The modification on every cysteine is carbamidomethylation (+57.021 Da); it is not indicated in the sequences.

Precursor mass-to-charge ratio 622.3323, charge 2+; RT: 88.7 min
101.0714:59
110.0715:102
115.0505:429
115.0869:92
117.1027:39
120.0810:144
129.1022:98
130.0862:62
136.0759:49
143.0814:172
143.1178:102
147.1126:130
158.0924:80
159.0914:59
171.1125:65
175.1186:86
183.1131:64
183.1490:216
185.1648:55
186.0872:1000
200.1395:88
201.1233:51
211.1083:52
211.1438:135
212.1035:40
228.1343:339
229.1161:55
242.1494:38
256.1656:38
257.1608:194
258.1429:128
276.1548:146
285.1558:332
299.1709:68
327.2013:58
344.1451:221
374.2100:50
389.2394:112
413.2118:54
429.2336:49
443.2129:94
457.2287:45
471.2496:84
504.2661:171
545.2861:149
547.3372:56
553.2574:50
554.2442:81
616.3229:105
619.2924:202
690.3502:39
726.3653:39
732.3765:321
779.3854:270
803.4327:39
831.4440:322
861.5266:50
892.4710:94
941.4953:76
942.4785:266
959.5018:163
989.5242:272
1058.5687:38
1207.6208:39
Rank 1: (carb)-AAVQVLDDIEK (secure)
Matched intensity: 67%
Bond coverage: 10 of 10
Protein match: Methylmalonyl-CoA mutase, mitochondrial (MMUT, P22033)
Species: Homo sapiens
Observed mass: 1242.650 Da
Ions assigned:
101.0714:59 (imm(Q))
110.0715:102 (?)
115.0505:429 (b1)
115.0869:92 (?)
117.1027:39 (?)
120.0810:144 (?)
129.1022:98 (y1-H2O)
130.0862:62 (y1-NH3)
136.0759:49 (?)
143.0814:172 (?)
143.1178:102 (internal-AV-CO)
147.1126:130 (y1)
158.0924:80 (a2)
159.0914:59 (?)
171.1125:65 (internal-AV)
175.1186:86 (?)
183.1131:64 (?)
183.1490:216 (?)
185.1648:55 (?)
186.0872:1000 (b2)
200.1395:88 (internal-VQ-CO)
201.1233:51 (internal-LD-CO)
211.1083:52 (?)
211.1438:135 (?)
212.1035:40 (?)
228.1343:339 (internal-VQ)
229.1161:55 (internal-LD)
242.1494:38 (?)
256.1656:38 (?)
257.1608:194 (a3)
258.1429:128 (y2-H2O)
276.1548:146 (y2)
285.1558:332 (b3)
299.1709:68 (internal-AVQ)
327.2013:58 (internal-VQV)
344.1451:221 (internal-LDD)
374.2100:50 (?)
389.2394:112 (y3)
413.2118:54 (b4)
429.2336:49 (?)
443.2129:94 (internal-VLDD)
457.2287:45 (internal-LDDI)
471.2496:84 (y8-H2O++)
504.2661:171 (y4)
545.2861:149 (?)
547.3372:56 (?)
553.2574:50 (?)
554.2442:81 (?)
616.3229:105 (?)
619.2924:202 (y5)
690.3502:39 (?)
726.3653:39 (?)
732.3765:321 (y6)
779.3854:270 (?)
803.4327:39 (?)
831.4440:322 (y7)
861.5266:50 (?)
892.4710:94 (?)
941.4953:76 (y8-H2O)
942.4785:266 (y8-NH3)
959.5018:163 (y8)
989.5242:272 (?)
1058.5687:38 (y9)
1207.6208:39 (?)

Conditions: Species: Homo sapiens. The digestion used trypsin. Fragmented by HCD.